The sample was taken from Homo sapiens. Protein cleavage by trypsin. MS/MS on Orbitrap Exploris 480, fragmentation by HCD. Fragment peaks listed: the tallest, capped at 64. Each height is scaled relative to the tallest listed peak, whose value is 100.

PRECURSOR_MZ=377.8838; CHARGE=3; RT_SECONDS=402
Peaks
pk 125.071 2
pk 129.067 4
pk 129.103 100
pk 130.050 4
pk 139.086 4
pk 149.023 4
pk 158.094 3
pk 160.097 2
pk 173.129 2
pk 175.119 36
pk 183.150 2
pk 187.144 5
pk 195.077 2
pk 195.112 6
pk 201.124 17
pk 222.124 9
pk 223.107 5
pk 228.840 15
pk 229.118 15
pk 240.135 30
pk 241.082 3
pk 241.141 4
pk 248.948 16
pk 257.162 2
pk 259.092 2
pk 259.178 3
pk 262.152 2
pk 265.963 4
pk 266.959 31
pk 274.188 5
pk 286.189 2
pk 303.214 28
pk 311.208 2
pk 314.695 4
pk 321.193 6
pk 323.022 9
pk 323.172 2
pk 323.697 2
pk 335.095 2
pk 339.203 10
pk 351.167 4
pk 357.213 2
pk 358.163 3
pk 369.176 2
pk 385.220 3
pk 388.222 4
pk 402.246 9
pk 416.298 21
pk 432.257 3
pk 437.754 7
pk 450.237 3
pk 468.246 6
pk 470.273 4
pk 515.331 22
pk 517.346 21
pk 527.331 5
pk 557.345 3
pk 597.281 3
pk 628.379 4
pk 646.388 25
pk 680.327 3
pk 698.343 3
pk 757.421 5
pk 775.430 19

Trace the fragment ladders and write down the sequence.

A neutral mass of 1130.630 Da follows from the precursor at m/z 377.8838 with charge 3+.

Starting from water plus a proton (19.018), the y series reads from the C-terminus:
y1 175.119: +156.101 = R
y2 303.214: +128.095 = K
y3 416.298: +113.084 = L/I
y4 517.346: +101.048 = T
y5 646.388: +129.042 = E
y6 775.430: +129.042 = E
From the last y ion up to MH+: 356.21 = a gap of unknown composition

What the steps support is <356.21>EETLKR; they leave the rest open. L stands for leucine or isoleucine, which have the same mass.

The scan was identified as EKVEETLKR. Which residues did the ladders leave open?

356.21: EKV, 356.206 by calculation
The whole peptide comes to 1130.630 Da, against 1130.630 measured.

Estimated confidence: very strong
Peak assignments: 158.094: y1-17, 175.119: y1, 201.124: int(VE-28), 229.118: int(VE), 240.135: b2-18, 241.082: int(EE-18), 259.092: int(EE), 259.178: y4^2+, 286.189: y2-17, 303.214: y2, 314.695: y5-18^2+, 323.697: y5^2+, 339.203: b3-18, 357.213: b3, 358.163: int(VEE), 388.222: y6^2+, 416.298: y3, 437.754: y7^2+, 468.246: b4-18, 517.346: y4, 628.379: y5-18, 646.388: y5, 698.343: b6-18, 757.421: y6-18, 775.430: y6